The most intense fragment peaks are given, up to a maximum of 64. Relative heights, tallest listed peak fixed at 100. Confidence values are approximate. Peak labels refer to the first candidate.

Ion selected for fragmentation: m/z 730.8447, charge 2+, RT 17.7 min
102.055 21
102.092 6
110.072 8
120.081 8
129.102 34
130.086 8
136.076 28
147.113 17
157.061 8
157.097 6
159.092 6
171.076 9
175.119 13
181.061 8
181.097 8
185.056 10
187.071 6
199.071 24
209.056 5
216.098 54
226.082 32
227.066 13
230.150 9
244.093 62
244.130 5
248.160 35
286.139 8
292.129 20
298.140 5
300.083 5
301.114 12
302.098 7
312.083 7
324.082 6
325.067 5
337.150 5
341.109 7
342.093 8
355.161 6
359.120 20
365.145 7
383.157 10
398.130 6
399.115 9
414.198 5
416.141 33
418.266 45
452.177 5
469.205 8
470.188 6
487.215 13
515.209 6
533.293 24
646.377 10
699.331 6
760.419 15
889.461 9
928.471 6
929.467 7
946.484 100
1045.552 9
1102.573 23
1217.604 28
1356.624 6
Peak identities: 147.113: y1, 248.160: y2, 418.266: y4, 533.293: y5, 646.377: y6, 760.419: y7, 889.461: y8, 946.484: y9, 1045.552: y10, 1102.573: y11, 1217.604: y12, 244.093: b2, 359.120: b3, 416.141: b4, 515.209: b5, 129.102: y1-H2O, 130.086: y1-NH3, 230.150: y2-H2O, 928.471: y9-H2O, 226.082: b2-H2O, 227.066: b2-NH3, 341.109: b3-H2O, 342.093: b3-NH3, 398.130: b4-H2O, 399.115: b4-NH3, 216.098: a2, 487.215: a5, 157.097: internal-GV, 187.071: internal-GE, 286.139: internal-VGE, 301.114: internal-GEN, 302.098: internal-EDG, 414.198: internal-GENI, 102.055: immonium E
Peptide matches:
* NEDGVGENIN(deam)GITK (99%)
PTMs: deamidation on N10; Calculated monoisotopic mass: 1459.6791 Da; Bond coverage: 11 of 13; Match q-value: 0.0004; Protein: Uncharacterized protein (COPRO5265_0750, B5Y8K1); Residues: 84-97; Measured neutral mass: 1459.675 Da; Residues whose order the peaks leave open: N1-E2, G11-I12

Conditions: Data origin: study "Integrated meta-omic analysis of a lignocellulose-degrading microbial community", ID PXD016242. The sample: organism: SEM1b microbial consortium (Ruminiclostridium thermocellum, Coprothermobacter proteolyticus, Methanothermobacter thermautotrophicus and others); material: cells from culture; medium: spruce cellulose medium; time: 13 h. The peptides come from proteins digested with trypsin. Acquired on Q Exactive with HCD.